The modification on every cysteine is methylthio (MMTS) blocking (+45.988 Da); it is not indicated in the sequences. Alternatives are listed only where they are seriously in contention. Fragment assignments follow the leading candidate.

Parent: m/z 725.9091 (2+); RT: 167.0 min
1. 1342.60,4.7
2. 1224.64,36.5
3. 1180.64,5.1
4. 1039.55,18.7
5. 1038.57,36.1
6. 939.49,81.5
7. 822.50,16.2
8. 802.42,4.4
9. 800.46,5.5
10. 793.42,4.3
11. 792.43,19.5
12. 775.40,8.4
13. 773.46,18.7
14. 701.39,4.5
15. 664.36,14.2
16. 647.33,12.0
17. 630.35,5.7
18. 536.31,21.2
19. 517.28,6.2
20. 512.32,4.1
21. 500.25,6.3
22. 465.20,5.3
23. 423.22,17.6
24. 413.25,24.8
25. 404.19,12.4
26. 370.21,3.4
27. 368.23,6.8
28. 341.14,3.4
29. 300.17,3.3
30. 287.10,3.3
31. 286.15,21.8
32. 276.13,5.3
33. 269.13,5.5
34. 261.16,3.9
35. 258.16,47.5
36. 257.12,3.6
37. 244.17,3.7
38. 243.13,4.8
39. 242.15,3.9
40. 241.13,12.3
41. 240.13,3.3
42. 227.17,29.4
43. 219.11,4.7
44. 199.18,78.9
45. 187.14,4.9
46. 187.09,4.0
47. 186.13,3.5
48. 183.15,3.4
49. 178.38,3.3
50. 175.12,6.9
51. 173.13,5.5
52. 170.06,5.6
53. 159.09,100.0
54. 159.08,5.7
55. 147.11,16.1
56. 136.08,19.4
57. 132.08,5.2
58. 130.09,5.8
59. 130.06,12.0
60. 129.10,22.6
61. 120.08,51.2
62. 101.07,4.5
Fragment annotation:
147.11,y(1) +K
423.22,y(3) +FE
536.31,y(4) +L
664.36,y(5) +Q
792.43,y(6) +Q
939.49,y(7) +F
1038.57,y(8) +V
1224.64,y(9) +W
227.17,b(2) +LI
413.25,b(3) +W
512.32,b(4) +V
129.10,y(1)-H2O
130.09,y(1)-NH3
647.33,y(5)-NH3
775.40,y(6)-NH3
199.18,a(2)
242.15,QL internal
257.12,QQ internal
258.16,WV-CO internal
261.16,LF internal
276.13,FQ internal
286.15,WV internal
300.17,IW internal
370.21,QQL internal
404.19,FQQ internal
101.07,imm Q
120.08,imm F
159.09,imm W
Candidate: LIWVFQQLFEK
Est. probability: 99%
Other candidates: none
Mods: none
Elemental formula: C73H107N15O16
Intensity explained: 75%
Cleavages seen: 8 of 10
Organism: Saccharomyces cerevisiae
Residues whose order the peaks leave open: F9-E10

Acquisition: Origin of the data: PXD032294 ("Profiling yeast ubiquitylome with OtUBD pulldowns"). Source organism: Saccharomyces cerevisiae. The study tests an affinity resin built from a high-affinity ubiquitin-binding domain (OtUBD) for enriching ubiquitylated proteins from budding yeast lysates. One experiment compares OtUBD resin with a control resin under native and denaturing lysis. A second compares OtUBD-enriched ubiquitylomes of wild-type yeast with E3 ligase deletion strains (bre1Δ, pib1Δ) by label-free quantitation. Recorded for this sample: material: whole cell lysate, affinity pulldown eluate; medium: YPD; time: mid-exponential phase. Enzyme used for proteolysis: trypsin. Spectra were acquired on Q Exactive.